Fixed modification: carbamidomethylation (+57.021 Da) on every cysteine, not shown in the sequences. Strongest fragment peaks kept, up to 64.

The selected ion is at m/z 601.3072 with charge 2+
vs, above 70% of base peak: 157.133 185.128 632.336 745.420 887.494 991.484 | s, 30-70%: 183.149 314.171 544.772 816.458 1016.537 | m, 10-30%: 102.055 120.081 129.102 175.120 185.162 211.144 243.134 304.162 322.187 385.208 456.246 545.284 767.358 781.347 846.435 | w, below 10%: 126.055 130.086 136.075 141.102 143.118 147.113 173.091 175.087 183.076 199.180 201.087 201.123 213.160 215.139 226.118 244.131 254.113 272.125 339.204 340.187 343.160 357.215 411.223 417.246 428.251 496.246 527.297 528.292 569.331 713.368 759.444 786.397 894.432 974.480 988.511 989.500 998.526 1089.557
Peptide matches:
* LPPLTENDFR - 0.90
Modifications: none
Formula: C54H84N14O17
Mass error: -11.7 ppm
Bond coverage: 6 of 9
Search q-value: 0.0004
Observed mass: 1200.600 Da
Peak labels:
E immonium 102.06
F immonium 120.08
y1 175.12
a2 183.15
b2 211.14
y2 322.19
y8 2+ 496.25
y9 2+ 544.77
y6 781.35
y7 894.43
y8 991.48
Likely co-fragmented peptide: ALEAALSQIER (2+, m/z 600.83): b2 185.13, y2 304.16, b3 314.17, b4 385.21, y3 417.25, b5 456.25, b6 569.33, y5 632.34, y6 745.42, y7 816.46, y8 887.49, y9 1016.54

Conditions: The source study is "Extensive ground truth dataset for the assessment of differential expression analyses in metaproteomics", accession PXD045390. Enzymatic digestion was performed using trypsin. Recorded with HCD fragmentation (instrument: Orbitrap Exploris 480).